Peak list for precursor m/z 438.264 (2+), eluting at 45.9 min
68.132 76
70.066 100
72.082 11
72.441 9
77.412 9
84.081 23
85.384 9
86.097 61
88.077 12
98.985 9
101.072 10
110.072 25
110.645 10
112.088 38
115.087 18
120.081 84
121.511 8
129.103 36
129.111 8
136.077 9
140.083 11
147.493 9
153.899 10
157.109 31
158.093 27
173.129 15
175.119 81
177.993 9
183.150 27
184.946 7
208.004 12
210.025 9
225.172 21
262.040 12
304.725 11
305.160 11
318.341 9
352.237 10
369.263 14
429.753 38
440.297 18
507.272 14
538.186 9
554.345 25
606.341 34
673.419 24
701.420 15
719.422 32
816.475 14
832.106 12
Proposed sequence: RIVANFR (confidence 0.99)
Modifications: none
Share of listed intensity explained: 51%
Bond coverage: 6 of 6
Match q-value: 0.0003
Neutral mass: 874.513 Da
Residues the ladder does not order: none
Fragment assignments:
  72.082 V immonium
  86.097 L/I immonium
  112.088 R-NH3 immonium
  120.081 F immonium
  129.111 a1
  157.109 y1-H2O
  158.093 y1-NH3
  175.119 y1
  305.160 y2-NH3
  352.237 b3-NH3
  369.263 b3
  429.753 precursor-NH3^2
  440.297 b4
  507.272 y4
  554.345 b5
  606.341 y5
  673.419 a6
  701.420 b6
  719.422 y6

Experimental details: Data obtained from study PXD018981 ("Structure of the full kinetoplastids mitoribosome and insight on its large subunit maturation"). Species in the dataset: Leishmania tarentolae and Trypanosoma cruzi cruzi. Cryo-EM study of mitoribosomes purified from the kinetoplastid parasites Leishmania tarentolae and Trypanosoma cruzi. Proteomics of the purified mitoribosome samples identifies their protein composition. The two species are analysed separately, without a treatment comparison. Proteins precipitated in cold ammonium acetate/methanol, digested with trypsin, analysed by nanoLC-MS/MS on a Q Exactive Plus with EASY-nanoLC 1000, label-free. Digestion enzyme: trypsin.